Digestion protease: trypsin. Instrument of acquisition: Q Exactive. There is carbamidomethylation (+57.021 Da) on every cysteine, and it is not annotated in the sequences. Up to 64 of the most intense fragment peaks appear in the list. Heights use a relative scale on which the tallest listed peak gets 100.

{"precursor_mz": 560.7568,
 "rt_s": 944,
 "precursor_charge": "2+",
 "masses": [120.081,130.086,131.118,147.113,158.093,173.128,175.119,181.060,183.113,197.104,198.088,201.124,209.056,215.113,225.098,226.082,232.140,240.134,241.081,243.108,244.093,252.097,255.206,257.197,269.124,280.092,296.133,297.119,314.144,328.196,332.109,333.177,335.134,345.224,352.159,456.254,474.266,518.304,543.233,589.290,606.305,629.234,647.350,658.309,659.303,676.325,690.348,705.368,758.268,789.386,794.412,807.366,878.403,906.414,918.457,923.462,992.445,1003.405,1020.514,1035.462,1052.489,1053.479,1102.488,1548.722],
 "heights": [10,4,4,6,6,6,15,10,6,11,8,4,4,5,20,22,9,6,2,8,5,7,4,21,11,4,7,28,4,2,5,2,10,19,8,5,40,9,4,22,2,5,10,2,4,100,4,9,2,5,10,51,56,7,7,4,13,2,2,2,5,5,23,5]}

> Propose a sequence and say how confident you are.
{"QNAMSDELGR": "99%"}

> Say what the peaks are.
y1	175.119
y2	232.140
y3	345.224
y4	474.266
y5	589.290
y6	676.325
y7	807.366
y8	878.403
y9	992.445
b2	243.108
b3	314.144
y1-NH3	158.093
y3-NH3	328.196
y4-H2O	456.254
y6-H2O	658.309
y6-NH3	659.303
b2-H2O	225.098
b2-NH3	226.082
b3-H2O	296.133
b3-NH3	297.119
b6-H2O	629.234
b7-H2O	758.268
a2	215.113
int SDE	332.109

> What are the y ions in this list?
y1, y2, y3, y4, y5, y6, y7, y8 and y9.

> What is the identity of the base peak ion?
The peak at m/z 676.325 is the ion y6, which here means the last 6 residues (SDELGR), charge 1+.